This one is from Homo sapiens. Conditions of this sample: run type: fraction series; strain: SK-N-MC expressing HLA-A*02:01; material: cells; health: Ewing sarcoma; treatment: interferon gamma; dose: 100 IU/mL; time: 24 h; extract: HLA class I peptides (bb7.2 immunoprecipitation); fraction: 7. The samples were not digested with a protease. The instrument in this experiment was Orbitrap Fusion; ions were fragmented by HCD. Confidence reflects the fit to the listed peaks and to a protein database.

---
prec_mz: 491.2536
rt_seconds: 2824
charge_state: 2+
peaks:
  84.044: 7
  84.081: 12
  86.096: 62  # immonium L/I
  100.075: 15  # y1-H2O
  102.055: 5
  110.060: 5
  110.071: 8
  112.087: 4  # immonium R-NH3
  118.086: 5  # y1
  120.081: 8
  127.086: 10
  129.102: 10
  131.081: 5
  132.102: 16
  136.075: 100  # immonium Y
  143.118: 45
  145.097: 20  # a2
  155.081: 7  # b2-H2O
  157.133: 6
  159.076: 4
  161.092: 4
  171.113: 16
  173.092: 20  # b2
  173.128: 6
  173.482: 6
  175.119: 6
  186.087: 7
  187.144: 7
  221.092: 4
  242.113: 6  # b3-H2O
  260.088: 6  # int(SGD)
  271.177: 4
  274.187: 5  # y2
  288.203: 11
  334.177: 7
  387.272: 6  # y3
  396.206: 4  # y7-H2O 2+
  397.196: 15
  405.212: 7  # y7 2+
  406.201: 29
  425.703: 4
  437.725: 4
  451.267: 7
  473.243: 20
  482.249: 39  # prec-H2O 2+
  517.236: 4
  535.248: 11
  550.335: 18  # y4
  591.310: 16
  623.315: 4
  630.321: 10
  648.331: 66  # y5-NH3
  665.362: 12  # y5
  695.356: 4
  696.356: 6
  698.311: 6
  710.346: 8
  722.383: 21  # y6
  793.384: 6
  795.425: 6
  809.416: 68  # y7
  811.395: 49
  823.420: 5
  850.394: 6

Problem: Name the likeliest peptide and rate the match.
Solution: ATSGDYLRV
Conf.: near certain